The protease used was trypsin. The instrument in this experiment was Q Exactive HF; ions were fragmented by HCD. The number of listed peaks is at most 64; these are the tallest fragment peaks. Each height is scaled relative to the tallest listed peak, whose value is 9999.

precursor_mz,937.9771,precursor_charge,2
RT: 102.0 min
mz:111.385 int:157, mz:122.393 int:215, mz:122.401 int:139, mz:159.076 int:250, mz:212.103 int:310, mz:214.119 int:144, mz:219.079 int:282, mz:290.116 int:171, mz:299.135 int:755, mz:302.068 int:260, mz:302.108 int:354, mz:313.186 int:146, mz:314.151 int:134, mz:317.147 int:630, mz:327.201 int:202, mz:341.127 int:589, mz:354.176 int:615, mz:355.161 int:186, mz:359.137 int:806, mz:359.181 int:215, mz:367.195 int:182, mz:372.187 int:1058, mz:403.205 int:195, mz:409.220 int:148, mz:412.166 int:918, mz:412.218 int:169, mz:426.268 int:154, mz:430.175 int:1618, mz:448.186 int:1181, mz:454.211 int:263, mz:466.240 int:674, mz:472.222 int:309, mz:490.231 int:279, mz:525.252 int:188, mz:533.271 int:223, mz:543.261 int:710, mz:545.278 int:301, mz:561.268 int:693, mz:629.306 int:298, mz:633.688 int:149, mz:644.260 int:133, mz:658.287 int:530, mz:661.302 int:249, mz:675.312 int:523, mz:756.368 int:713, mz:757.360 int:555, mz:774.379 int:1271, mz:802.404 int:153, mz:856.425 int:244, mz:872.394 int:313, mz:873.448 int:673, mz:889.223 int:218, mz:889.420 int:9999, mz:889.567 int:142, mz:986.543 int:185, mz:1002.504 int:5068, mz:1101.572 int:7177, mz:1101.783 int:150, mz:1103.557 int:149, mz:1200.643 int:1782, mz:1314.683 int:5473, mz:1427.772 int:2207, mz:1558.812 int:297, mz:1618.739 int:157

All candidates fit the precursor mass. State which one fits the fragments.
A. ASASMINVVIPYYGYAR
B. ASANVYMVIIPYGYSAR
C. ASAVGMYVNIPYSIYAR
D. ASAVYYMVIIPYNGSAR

Select A (ASASMINVVIPYYGYAR). For the b and y ions, the match counts are 18 for A, 1 for B, 3 for C and 1 for D.

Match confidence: 0.99
Peak annotations: 159.076 [b2], 212.103 [b3-H2O], 214.119 [internal-NV], 219.079 [internal-SM], 290.116 [internal-ASM], 299.135 [b4-H2O], 313.186 [internal-NVV], 317.147 [b4], 327.201 [internal-INV], 409.220 [y3], 430.175 [b5-H2O], 448.186 [b5], 466.240 [y4], 543.261 [b6-H2O], 561.268 [b6], 629.306 [y5], 658.287 [b7-NH3], 675.312 [b7], 756.368 [b8-H2O], 757.360 [b8-NH3], 774.379 [b8], 856.425 [b9-NH3], 872.394 [y7-NH3], 873.448 [b9], 889.420 [y7], 986.543 [b10], 1002.504 [y8], 1101.572 [y9], 1200.643 [y10], 1314.683 [y11], 1427.772 [y12], 1558.812 [y13]